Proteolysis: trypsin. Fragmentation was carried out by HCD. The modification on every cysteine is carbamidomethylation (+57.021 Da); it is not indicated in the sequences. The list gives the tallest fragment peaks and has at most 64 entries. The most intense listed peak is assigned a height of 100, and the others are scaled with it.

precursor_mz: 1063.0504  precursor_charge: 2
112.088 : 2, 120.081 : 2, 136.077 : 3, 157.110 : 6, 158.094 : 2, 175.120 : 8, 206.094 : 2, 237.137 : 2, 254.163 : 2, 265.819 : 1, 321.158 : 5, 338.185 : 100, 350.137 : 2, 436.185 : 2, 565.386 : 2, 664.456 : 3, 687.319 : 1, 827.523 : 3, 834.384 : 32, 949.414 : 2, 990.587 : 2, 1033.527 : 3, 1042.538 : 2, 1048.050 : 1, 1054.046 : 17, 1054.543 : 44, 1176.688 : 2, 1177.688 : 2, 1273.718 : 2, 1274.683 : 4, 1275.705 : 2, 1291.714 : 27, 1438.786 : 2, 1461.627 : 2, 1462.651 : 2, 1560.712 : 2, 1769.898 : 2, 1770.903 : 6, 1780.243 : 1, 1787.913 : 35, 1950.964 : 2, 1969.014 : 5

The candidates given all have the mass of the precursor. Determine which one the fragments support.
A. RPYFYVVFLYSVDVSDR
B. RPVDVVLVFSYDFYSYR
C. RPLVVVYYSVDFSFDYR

Choice C, RPLVVVYYSVDFSFDYR.

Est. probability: 99%
Assigned peaks:
338.19,y2
1054.54,precursor-NH3^2+
1787.91,b15
834.38,y6
1291.71,b11
1054.05,precursor-H2O^2+
175.12,y1
157.11,y1-H2O
1770.90,b15-NH3
321.16,y2-NH3
1274.68,b11-NH3
664.46,b6
136.08,immonium Y
827.52,b7
1438.79,b12
158.09,y1-NH3
1769.90,b15-H2O
565.39,b5
120.08,immonium F
1950.96,b16
1560.71,y12
1177.69,b10 isotope
112.09,immonium R-NH3
254.16,b2
350.14,int DFS
237.14,b2-NH3
990.59,b8
436.19,y3-NH3
1176.69,b10
949.41,y7
687.32,y5